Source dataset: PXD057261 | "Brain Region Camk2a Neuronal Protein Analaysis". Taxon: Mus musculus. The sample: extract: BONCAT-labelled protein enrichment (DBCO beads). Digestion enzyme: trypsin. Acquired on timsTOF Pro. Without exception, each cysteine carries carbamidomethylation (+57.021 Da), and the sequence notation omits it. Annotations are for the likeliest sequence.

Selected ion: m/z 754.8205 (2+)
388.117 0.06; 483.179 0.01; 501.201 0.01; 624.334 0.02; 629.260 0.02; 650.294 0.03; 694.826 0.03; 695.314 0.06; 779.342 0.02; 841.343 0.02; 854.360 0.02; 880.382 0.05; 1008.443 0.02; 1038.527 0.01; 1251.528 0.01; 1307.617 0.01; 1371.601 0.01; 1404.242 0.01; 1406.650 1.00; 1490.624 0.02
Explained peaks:
- b3, 388.117
- y8, 880.382
- y6, 650.294
- b5, 629.260
- y7, 779.342
- b7-H2O, 841.343
- y9, 1008.443
- b4, 501.201
- y11-NH3, 1251.528
Proposed peptide: [-17.0265]-QEM[+15.9949]LQTEGSQCAK - 0.90
Modifications: cyclisation to pyroglutamate on the N-terminus and oxidation on M3; Formula: C59H97N17O25S2; Calculated monoisotopic mass: 1507.6283 Da; Share of listed intensity explained: 16%; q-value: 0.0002; Source protein: V-type proton ATPase subunit H (Atp6v1h, Q8BVE3); Residues: 63-75; Protein's organism: Mus musculus; Precursor neutral mass: 1507.626 Da